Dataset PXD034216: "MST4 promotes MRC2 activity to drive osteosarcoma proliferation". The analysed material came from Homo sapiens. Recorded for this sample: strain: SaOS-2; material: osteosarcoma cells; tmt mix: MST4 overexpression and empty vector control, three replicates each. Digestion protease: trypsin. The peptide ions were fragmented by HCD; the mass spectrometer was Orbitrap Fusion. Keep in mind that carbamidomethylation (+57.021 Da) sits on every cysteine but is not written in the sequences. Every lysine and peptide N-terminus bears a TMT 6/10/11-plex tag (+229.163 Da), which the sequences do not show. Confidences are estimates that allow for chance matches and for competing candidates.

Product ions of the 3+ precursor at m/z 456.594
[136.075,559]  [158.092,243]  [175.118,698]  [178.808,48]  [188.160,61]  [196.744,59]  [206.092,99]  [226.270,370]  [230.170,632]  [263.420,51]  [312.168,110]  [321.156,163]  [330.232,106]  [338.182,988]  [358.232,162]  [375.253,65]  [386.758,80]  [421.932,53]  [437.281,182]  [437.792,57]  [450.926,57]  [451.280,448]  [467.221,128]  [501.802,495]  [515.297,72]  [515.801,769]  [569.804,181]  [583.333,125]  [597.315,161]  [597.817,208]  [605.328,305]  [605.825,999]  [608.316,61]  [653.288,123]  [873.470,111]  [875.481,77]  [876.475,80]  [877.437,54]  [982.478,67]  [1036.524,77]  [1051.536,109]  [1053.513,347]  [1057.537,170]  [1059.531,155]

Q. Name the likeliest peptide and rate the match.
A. QKGEEYR
P(correct): 0.99

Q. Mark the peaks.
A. y2+ at 338.182; b5++ at 515.801; y1+ at 175.118; tag ion at 230.170; imm(Y) at 136.075; b4++ at 451.280; y1-NH3+ at 158.092; y2-NH3+ at 321.156; b1+ at 358.232; y3+ at 467.221; y5+ at 653.288; a1+ at 330.232; b3++ at 386.758; p-NH3+++ at 450.926